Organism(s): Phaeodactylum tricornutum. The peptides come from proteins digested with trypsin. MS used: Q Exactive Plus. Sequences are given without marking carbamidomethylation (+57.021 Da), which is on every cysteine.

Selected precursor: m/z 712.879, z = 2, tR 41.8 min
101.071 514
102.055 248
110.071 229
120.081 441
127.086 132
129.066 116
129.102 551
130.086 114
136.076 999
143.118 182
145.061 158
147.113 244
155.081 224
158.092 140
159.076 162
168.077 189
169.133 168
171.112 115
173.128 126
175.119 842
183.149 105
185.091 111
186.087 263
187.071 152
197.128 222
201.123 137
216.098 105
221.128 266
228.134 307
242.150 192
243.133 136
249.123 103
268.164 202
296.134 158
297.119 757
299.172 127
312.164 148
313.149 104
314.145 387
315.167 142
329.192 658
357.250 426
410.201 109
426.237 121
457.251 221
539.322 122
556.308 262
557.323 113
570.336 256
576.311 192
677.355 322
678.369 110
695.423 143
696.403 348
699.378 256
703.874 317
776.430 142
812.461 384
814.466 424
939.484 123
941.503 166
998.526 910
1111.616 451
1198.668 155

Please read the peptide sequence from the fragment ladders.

The precursor is at m/z 712.879, its charge is 2+, and its neutral mass is 1423.743 Da.

Here is the y series, read from the C-terminus and starting from water plus a proton (19.018):
y1 175.119: +156.101 = R
y3 329.192: +154.073 = possibly G + P
y4 457.251: +128.059 = Q
y5 570.336: +113.085 = L/I
y6 699.378: +129.042 = E
y7 812.461: +113.083 = L/I
y8 941.503: +129.042 = E
y9 998.526: +57.023 = G
y10 1111.616: +113.090 = L/I
Difference between MH+ and the last y ion: 313.13 = residues not identified by this step

b ions, from the N-terminus, starting at a proton (1.007):
b2 186.087: +185.080 = possibly A + N, or G + Q
b3 314.145: +128.058 = Q

Result: (185.080 Da)QLGELELQ(154.073 Da)R, incomplete where a mass is shown. Read L as L or I.

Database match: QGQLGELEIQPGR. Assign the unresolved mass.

185.080 = QG (calculated 185.080)
154.073 = PG (calculated 154.074)
Peptide mass: 1423.742 Da (calculated).

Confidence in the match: 0.99
Peak assignments: y1 (175.12); y3 (329.19); y4 (457.25); y5 (570.34); y6 (699.38); y7 (812.46); y8 (941.50); y9 (998.53); y10 (1111.62); y10^2 (556.31); b2 (186.09); b3 (314.15); y3-NH3 (312.16); b2-H2O (168.08); b3-H2O (296.13); b3-NH3 (297.12); b4-NH3 (410.20); a1 (101.07); a2 (158.09); precursor-H2O^2 (703.87); int. PG-CO (127.09); int. LG-CO (143.12); int. PG (155.08); int. GE-CO (159.08); int. LG (171.11); int. GE (187.07); int. QL (242.15); int. EL (243.13); int. GQL (299.17); immonium E (102.06)